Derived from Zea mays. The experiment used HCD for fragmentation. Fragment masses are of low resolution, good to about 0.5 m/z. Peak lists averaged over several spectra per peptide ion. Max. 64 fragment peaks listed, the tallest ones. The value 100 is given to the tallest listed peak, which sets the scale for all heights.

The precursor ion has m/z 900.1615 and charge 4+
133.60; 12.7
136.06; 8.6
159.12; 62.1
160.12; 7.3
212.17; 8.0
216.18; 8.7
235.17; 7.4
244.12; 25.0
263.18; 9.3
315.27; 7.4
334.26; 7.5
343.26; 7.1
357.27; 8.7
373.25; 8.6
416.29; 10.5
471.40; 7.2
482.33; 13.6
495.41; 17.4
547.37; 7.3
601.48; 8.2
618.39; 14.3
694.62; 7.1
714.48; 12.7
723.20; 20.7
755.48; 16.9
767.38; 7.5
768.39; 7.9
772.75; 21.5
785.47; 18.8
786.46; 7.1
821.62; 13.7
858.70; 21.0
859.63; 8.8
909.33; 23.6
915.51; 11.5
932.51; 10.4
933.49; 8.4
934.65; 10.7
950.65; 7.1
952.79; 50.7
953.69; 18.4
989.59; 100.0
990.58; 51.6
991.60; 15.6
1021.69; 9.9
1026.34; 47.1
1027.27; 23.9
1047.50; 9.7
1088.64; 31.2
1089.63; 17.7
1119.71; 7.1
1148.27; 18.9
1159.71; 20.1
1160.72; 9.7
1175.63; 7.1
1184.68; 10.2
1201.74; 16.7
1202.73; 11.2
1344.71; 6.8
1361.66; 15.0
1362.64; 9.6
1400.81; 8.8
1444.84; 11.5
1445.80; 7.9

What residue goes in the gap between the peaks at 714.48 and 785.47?
They sit 70.99 apart, and that matches alanine (A) (residue mass 71.04).

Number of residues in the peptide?
Residues: 33.

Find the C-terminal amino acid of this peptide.
Arginine (R)

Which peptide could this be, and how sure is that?
NPSATNEAFDQEGWFSTGDVGWIVPHHAMGPSR, confident

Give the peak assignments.
159.12 [imm. W], 212.17 [b2], 416.29 [y4], 471.40 [b5], 495.41 [y9(2+)], 547.37 [y5], 618.39 [y6], 694.62 [y12(2+)], 714.48 [b7], 723.20 [y13(2+)], 755.48 [y7], 767.38 [b8-H2O], 768.39 [b8-NH3], 772.75 [y14(2+)], 785.47 [b8], 786.46 [b8 isotope], 858.70 [y16(2+)], 909.33 [y17(2+)], 915.51 [b9-NH3], 932.51 [b9], 952.79 [y18(2+)], 989.59 [y9], 990.58 [y9 isotope], 1026.34 [y19(2+)], 1047.50 [b10], 1088.64 [y10], 1089.63 [y10 isotope], 1175.63 [b11], 1184.68 [y11-NH3], 1201.74 [y11], 1202.73 [y11 isotope], 1361.66 [b13], 1362.64 [b13 isotope], 1444.84 [y13], 1445.80 [y13 isotope]